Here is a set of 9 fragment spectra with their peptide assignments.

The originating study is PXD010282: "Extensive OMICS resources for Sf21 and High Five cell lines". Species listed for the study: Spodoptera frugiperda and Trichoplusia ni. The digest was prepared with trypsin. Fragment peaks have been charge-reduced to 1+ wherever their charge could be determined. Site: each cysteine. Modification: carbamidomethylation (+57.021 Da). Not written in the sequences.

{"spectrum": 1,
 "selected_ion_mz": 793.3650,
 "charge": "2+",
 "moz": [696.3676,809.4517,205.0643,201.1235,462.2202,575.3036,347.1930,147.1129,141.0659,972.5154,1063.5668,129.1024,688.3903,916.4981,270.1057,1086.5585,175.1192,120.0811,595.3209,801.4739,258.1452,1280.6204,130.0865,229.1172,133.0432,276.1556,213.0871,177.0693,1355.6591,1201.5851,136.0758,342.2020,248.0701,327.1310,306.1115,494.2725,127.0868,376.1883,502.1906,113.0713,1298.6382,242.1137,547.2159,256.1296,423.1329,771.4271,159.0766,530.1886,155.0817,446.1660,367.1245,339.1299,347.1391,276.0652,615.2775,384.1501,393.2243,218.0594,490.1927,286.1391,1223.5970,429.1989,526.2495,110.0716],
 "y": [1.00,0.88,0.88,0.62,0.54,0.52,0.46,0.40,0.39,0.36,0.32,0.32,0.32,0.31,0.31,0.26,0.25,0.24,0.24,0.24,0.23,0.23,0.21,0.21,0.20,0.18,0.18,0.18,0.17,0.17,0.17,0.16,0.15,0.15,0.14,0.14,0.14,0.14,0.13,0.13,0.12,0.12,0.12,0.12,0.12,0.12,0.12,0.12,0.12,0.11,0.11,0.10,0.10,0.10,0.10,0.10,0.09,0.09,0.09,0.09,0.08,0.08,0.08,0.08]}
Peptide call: M[Oxidation]GTGCFDLLLDAEK - almost certain, 99%
Bonds covered: 12 of 13
Ion assignments:
- b2+, 205.06
- y4+, 462.22
- y5+, 575.30
- y3+, 347.19
- y1+, 147.11
- b2-CH4SO+, 141.07
- y9+, 1063.57
- y1-H2O+, 129.10
- y6+, 688.39
- y8+, 916.50
- F immonium, 120.08
- y7+, 801.47
- y2-H2O+, 258.15
- y11+, 1280.62
- y1-NH3+, 130.09
- C(cam) immonium, 133.04
- y2+, 276.16
- a2+, 177.07
- internal DLL, 342.20
- b3+, 306.11
- internal FDL, 376.19
- b3-CH4SO+, 242.11
- internal CFD, 423.13
- y10+, 1223.60
- internal LDAE, 429.20

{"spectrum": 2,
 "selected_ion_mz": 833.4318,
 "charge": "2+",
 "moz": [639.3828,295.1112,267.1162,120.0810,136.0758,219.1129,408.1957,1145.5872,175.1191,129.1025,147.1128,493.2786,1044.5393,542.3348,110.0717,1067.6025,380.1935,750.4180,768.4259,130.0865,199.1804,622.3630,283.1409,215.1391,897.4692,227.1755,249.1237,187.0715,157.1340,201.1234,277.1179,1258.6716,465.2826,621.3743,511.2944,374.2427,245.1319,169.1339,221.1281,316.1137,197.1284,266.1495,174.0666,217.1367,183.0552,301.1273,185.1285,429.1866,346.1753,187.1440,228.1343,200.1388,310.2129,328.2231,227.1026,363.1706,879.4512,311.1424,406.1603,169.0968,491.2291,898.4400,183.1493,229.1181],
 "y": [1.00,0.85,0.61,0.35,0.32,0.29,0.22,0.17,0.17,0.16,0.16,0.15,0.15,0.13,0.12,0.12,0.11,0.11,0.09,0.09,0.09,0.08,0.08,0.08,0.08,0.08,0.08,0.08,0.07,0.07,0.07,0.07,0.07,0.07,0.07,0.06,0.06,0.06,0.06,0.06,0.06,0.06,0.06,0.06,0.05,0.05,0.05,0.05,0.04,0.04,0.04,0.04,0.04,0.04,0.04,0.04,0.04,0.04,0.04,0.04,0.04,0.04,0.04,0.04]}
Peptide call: YMLLTFEEPPANIK - almost certain, 99%
Bonds covered: 10 of 13
Ion assignments:
- y6+, 639.38
- b2+, 295.11
- a2+, 267.12
- F immonium, 120.08
- Y immonium, 136.08
- b3+, 408.20
- y10+, 1145.59
- y1-H2O+, 129.10
- y1+, 147.11
- internal PPANI, 493.28
- y9+, 1044.54
- y5+, 542.33
- internal PPAN, 380.19
- y7-H2O+, 750.42
- y7+, 768.43
- y1-NH3+, 130.09
- internal LL-CO, 199.18
- y6-NH3+, 622.36
- internal PAN, 283.14
- internal LT, 215.14
- y8+, 897.47
- internal LL, 227.18
- internal TF, 249.12
- internal FE, 277.12
- y11+, 1258.67
- y3+, 374.24
- internal ML, 245.13
- internal TF-CO, 221.13
- internal LT-H2O, 197.13
- internal PPA, 266.15
- internal ML-CO, 217.14
- internal LT-CO, 187.14
- internal NI, 228.13
- internal NI-CO, 200.14
- internal LLT-H2O, 310.21
- internal LLT, 328.22
- internal EP, 227.10
- y8-H2O+, 879.45
- internal FEE, 406.16
- internal PA, 169.10
- b7+, 898.44

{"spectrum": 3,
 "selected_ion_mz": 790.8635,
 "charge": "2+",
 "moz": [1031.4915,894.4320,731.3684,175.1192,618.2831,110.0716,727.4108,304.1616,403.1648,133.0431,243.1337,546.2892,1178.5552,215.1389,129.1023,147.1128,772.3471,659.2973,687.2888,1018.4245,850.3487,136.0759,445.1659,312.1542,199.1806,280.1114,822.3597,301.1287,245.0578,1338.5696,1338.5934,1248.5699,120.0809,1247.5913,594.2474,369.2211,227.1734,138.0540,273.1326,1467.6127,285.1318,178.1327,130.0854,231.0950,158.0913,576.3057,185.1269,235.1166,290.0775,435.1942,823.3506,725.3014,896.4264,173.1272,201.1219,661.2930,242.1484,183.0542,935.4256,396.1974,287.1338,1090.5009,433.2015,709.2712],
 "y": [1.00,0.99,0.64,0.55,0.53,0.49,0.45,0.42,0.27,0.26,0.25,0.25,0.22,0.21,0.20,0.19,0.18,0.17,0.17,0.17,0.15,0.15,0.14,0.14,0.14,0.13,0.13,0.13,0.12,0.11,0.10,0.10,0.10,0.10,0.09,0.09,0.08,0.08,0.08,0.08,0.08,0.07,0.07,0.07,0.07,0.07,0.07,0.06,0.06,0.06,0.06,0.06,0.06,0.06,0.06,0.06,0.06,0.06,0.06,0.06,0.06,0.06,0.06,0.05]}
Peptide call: IECFHYLGQEER - almost certain, 99%
Bonds covered: 9 of 11
Ion assignments:
- y8+, 1031.49
- y7+, 894.43
- y6+, 731.37
- y1+, 175.12
- y5+, 618.28
- H immonium, 110.07
- y2+, 304.16
- b3+, 403.16
- C(cam) immonium, 133.04
- b2+, 243.13
- y9+, 1178.56
- a2+, 215.14
- a5+, 659.30
- b5+, 687.29
- b6+, 850.35
- Y immonium, 136.08
- internal CFH, 445.17
- a6+, 822.36
- internal HY, 301.13
- y10+, 1338.59
- F immonium, 120.08
- internal HY-CO, 273.13
- internal FH, 285.13
- y1-NH3+, 158.09
- y10-NH3++, 661.29
- y2-NH3+, 287.13
- y3+, 433.20

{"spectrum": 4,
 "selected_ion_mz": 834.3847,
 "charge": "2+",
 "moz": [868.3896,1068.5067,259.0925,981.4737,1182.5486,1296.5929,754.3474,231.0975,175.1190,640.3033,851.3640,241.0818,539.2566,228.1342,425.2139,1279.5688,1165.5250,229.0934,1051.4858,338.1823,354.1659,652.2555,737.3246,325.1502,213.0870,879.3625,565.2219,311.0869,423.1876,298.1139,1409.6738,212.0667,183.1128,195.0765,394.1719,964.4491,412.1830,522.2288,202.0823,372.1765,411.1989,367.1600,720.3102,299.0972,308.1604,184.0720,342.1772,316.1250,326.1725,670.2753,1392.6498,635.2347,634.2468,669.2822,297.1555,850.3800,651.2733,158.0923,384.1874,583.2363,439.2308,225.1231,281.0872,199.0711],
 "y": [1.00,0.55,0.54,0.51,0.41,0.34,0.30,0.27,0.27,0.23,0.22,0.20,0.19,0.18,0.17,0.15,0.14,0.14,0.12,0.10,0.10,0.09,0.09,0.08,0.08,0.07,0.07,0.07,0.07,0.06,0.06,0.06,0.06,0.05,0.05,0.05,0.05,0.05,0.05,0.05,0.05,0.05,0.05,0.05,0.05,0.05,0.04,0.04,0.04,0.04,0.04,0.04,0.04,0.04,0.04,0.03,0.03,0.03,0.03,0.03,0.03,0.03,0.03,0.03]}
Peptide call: EELNNSINNTNSYR - almost certain, 99%
Bonds covered: 12 of 13
Ion assignments:
- y7+, 868.39
- y9+, 1068.51
- b2+, 259.09
- y8+, 981.47
- y10+, 1182.55
- y11+, 1296.59
- y6+, 754.35
- a2+, 231.10
- y1+, 175.12
- y5+, 640.30
- y7-NH3+, 851.36
- b2-H2O+, 241.08
- y4+, 539.26
- internal LN, 228.13
- y3+, 425.21
- y11-NH3+, 1279.57
- y10-NH3+, 1165.53
- internal NN, 229.09
- y9-NH3+, 1051.49
- y2+, 338.18
- b3-H2O+, 354.17
- y6-NH3+, 737.32
- internal NNS-H2O, 298.11
- y12+, 1409.67
- y8-NH3+, 964.45
- y4-NH3+, 522.23
- internal NS, 202.08
- b3+, 372.18
- internal NS-H2O, 184.07
- internal LNN, 342.18
- internal NNS, 316.13
- y12-NH3+, 1392.65
- b6-H2O+, 669.28
- y7-H2O+, 850.38
- y1-NH3+, 158.09
- b5-NH3+, 583.24

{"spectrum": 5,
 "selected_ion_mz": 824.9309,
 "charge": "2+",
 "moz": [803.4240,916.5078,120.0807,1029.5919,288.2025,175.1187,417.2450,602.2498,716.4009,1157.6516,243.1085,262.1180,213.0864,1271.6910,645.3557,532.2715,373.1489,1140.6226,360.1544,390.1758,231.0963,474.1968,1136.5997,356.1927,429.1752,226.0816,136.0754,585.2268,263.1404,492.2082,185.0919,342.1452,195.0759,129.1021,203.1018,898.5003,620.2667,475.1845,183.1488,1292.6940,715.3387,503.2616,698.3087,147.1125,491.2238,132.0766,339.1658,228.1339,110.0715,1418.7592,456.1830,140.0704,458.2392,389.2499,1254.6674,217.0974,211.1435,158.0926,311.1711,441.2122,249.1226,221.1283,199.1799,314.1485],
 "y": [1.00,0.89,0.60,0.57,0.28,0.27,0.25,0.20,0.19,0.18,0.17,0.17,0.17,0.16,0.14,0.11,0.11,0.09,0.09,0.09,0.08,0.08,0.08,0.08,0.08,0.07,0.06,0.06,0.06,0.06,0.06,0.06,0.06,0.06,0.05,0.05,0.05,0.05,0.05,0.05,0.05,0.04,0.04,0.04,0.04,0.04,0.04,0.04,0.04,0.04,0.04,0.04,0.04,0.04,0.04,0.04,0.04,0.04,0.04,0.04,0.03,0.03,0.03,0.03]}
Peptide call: ETFNQLISALDEIR - almost certain, 99%
Bonds covered: 11 of 13
Ion assignments:
- y7+, 803.42
- y8+, 916.51
- F immonium, 120.08
- y9+, 1029.59
- y2+, 288.20
- y1+, 175.12
- y3+, 417.25
- b5-H2O+, 602.25
- y10+, 1157.65
- internal NQ, 243.11
- internal FN, 262.12
- b2-H2O+, 213.09
- y11+, 1271.69
- y5+, 645.36
- y4+, 532.27
- y10-NH3+, 1140.62
- b3-H2O+, 360.15
- internal FNQ, 390.18
- b2+, 231.10
- b4-H2O+, 474.20
- internal NQL, 356.19
- b4+, 492.21
- a2+, 203.10
- y8-H2O+, 898.50
- b5+, 620.27
- b4-NH3+, 475.18
- b6-H2O+, 715.34
- internal FNQL, 503.26
- internal TFNQ, 491.22
- y12+, 1418.76
- y11-NH3+, 1254.67
- y1-NH3+, 158.09
- internal TF, 249.12
- internal TF-CO, 221.13

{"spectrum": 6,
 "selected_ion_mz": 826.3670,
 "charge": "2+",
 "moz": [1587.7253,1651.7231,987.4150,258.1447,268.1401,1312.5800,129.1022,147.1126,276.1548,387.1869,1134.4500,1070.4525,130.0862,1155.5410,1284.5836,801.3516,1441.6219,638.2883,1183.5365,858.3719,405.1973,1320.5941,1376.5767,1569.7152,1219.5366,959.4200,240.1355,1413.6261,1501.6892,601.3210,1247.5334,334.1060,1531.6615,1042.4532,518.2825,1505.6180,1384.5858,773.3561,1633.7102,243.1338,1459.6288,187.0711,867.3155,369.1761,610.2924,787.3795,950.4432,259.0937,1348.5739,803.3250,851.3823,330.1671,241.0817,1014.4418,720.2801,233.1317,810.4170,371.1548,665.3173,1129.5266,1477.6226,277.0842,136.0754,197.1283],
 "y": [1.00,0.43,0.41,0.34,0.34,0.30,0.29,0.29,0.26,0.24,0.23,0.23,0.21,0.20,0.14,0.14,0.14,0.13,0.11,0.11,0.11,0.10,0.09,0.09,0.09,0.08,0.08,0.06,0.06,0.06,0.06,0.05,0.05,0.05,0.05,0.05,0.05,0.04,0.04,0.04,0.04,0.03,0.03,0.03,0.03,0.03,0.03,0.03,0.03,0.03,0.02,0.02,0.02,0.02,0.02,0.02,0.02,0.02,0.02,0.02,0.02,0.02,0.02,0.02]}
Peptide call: [Gln->pyro-Glu]-QRPGSEYGEM[Oxidation]IEEK - almost certain, 99%
Bonds covered: 9 of 13
Ion assignments:
- precursor+, 1651.72
- b9+, 987.42
- y2-H2O+, 258.14
- b2+, 268.14
- b12-CH4SO+, 1312.58
- y1-H2O+, 129.10
- y1+, 147.11
- y2+, 276.15
- y3-H2O+, 387.19
- b10+, 1134.45
- b10-CH4SO+, 1070.45
- y1-NH3+, 130.09
- b7+, 801.35
- b13-CH4SO+, 1441.62
- b6+, 638.29
- b11-CH4SO+, 1183.54
- b8+, 858.37
- y3+, 405.20
- y12-CH4SO+, 1320.59
- b12+, 1376.58
- a11+, 1219.54
- a9+, 959.42
- y5-CH4SO+, 601.32
- b11+, 1247.53
- internal GEM[Oxidation], 334.11
- y4+, 518.28
- b13+, 1505.62
- y12+, 1384.59
- a7+, 773.36
- internal IE, 243.13
- internal GE, 187.07
- a6+, 610.29
- y7-CH4SO+, 787.38
- y8-CH4SO+, 950.44
- internal EE, 259.09
- a12+, 1348.57
- y7+, 851.38
- internal EE-H2O, 241.08
- y8+, 1014.44
- internal PGSE, 371.15
- y5+, 665.32
- a13+, 1477.62
- internal EM[Oxidation], 277.08
- Y immonium, 136.08

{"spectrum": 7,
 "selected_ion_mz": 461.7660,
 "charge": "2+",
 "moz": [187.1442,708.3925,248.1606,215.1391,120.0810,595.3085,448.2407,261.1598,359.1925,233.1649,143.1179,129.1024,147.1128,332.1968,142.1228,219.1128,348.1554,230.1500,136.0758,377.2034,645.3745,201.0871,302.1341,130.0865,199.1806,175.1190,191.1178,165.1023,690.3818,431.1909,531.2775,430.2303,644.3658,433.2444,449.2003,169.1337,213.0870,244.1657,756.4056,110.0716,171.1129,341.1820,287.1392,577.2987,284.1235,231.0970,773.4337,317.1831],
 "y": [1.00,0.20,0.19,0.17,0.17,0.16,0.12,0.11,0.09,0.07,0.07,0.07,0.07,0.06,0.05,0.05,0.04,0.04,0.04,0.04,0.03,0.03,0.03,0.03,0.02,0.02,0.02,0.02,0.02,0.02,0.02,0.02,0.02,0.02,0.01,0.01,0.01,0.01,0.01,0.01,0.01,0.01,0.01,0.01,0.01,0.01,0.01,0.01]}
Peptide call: TIIFAETK - almost certain, 99%
Bonds covered: 6 of 7
Ion assignments:
- a2+, 187.14
- y6+, 708.39
- y2+, 248.16
- b2+, 215.14
- F immonium, 120.08
- y5+, 595.31
- y4+, 448.24
- internal IF, 261.16
- y3-H2O+, 359.19
- internal IF-CO, 233.16
- y1-H2O+, 129.10
- y1+, 147.11
- internal IFA, 332.20
- internal FA, 219.11
- internal FAE, 348.16
- y2-H2O+, 230.15
- y3+, 377.20
- internal AE, 201.09
- internal AET, 302.13
- y1-NH3+, 130.09
- internal FA-CO, 191.12
- y6-H2O+, 690.38
- y4-H2O+, 430.23
- internal FAET, 449.20
- internal ET-H2O, 213.09
- y5-H2O+, 577.30
- internal AET-H2O, 284.12
- internal ET, 231.10

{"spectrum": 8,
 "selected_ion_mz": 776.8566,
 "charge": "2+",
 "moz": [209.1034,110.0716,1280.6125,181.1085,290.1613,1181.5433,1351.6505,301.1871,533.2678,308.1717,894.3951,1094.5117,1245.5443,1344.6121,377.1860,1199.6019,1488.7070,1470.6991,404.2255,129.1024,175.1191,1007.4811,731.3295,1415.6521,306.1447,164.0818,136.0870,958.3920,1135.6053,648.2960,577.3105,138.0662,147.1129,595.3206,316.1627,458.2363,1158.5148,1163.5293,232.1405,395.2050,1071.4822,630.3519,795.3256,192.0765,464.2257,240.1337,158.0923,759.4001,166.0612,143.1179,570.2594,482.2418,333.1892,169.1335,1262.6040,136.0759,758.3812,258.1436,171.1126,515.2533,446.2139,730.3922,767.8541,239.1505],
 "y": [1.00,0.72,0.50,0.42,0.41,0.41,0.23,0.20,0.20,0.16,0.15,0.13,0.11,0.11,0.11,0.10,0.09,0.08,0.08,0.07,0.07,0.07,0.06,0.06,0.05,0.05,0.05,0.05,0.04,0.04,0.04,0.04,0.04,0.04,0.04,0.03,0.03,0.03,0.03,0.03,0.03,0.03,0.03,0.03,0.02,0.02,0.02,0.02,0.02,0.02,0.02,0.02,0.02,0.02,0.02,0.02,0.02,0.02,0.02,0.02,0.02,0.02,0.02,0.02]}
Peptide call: HAVSSLYM[Oxidation]DEATGR - almost certain, 99%
Bonds covered: 13 of 13
Ion assignments:
- b2+, 209.10
- H immonium, 110.07
- y12-CH4SO+, 1280.61
- a2+, 181.11
- b3-H2O+, 290.16
- y11-CH4SO+, 1181.54
- y13-CH4SO+, 1351.65
- y5+, 533.27
- b3+, 308.17
- y8-CH4SO+, 894.40
- y10-CH4SO+, 1094.51
- y11+, 1245.54
- y12+, 1344.61
- y4+, 404.23
- y1+, 175.12
- y9-CH4SO+, 1007.48
- y7-CH4SO+, 731.33
- y13+, 1415.65
- y8+, 958.39
- y6+, 648.30
- b6-H2O+, 577.31
- b6+, 595.32
- y3-NH3+, 316.16
- y10+, 1158.51
- y2+, 232.14
- b4+, 395.21
- y9+, 1071.48
- y7+, 795.33
- b5-H2O+, 464.23
- internal AVS-H2O, 240.13
- y1-NH3+, 158.09
- internal AV-CO, 143.12
- b5+, 482.24
- y3+, 333.19
- Y immonium, 136.08
- b7+, 758.38
- internal AVS, 258.14
- internal AV, 171.11
- y5-H2O+, 515.25
- a7+, 730.39
- precursor-H2O++, 767.85

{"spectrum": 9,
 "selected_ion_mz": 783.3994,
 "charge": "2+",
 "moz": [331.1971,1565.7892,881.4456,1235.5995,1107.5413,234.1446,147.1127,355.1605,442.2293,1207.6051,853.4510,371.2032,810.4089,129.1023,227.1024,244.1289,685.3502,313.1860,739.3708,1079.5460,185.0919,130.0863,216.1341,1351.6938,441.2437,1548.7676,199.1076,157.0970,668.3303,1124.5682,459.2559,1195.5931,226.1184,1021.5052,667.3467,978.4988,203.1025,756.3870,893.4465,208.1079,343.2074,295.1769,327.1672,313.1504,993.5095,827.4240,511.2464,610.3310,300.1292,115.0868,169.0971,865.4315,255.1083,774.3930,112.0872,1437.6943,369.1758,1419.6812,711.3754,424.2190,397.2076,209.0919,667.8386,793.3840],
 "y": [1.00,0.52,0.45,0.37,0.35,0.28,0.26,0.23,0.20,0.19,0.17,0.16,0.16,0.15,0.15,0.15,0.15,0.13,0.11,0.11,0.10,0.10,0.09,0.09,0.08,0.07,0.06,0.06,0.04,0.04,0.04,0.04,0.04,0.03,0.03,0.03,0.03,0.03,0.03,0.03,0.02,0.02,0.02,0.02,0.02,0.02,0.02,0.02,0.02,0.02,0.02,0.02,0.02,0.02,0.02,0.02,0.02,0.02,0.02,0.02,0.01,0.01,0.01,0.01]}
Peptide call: VDRPAAEAAPEQPSK - almost certain, 98%
Bonds covered: 11 of 14
Ion assignments:
- y3+, 331.20
- precursor+, 1565.79
- b9+, 881.45
- b12+, 1235.60
- b11+, 1107.54
- y2+, 234.14
- y1+, 147.11
- internal PEQ, 355.16
- y4-NH3+, 442.23
- a12+, 1207.61
- a9+, 853.45
- b3+, 371.20
- b8+, 810.41
- y1-H2O+, 129.10
- internal PE, 227.10
- y6+, 685.35
- y3-H2O+, 313.19
- b7+, 739.37
- a11+, 1079.55
- internal PS, 185.09
- y1-NH3+, 130.09
- y2-H2O+, 216.13
- y13+, 1351.69
- y4-H2O+, 441.24
- internal PE-CO, 199.11
- internal PS-CO, 157.10
- y6-NH3+, 668.33
- y4+, 459.26
- y12+, 1195.59
- internal QP, 226.12
- b10+, 978.50
- y7+, 756.39
- a3+, 343.21
- internal QPS, 313.15
- y8+, 827.42
- internal PAAEAA, 511.25
- b6+, 610.33
- internal PA, 169.10
- precursor-H2O++, 774.39
- R-NH3 immonium, 112.09
- internal PAAE, 369.18
- b14+, 1419.68
- a7+, 711.38
- internal PE-H2O, 209.09
- y13-NH3++, 667.84
- b8-NH3+, 793.38